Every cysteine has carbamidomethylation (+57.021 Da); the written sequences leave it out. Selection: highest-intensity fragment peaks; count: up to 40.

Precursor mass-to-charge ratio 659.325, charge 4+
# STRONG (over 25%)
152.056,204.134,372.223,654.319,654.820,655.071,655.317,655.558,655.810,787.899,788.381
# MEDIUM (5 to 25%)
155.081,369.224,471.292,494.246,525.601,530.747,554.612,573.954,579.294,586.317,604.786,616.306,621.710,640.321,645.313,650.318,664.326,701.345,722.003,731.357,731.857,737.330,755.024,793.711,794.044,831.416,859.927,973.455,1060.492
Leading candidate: RAEHQDKVDEVPGLSGQSDDVPAGK (prob. 99%)
Calculated mass: 2633.2681 Da; Intensity explained: 81%; Cleavages seen: 14 of 24; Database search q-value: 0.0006; Neutral mass: 2633.271 Da; Residues the ladder does not order: R1-H4, Q5-D6, K7-E10, P12-G13, P22-A23, G24-K25
Labelled peaks:
204.134 y2
372.223 y4
471.292 y5
586.317 y6
701.345 y7
788.381 y8
973.455 y10
1060.492 y11
530.747 y11 2+
664.326 y14 2+
494.246 b4
737.330 b6
604.786 b10 2+
654.319 b11 2+
731.357 b13 2+
787.899 b14 2+
525.601 b14 3+
831.416 b15 2+
554.612 b15 3+
859.927 b16 2+
616.306 b17 3+
645.313 b18 3+
722.003 b20 3+
755.024 b21 3+
655.317 y14-H2O 2+
655.810 y14-NH3 2+
654.820 p-H2O 4+
655.071 p-NH3 4+
155.081 int PG
731.857 b13 2+ 13C

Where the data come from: The protein sample was treated with trypsin for digestion. The experiment used HCD for fragmentation.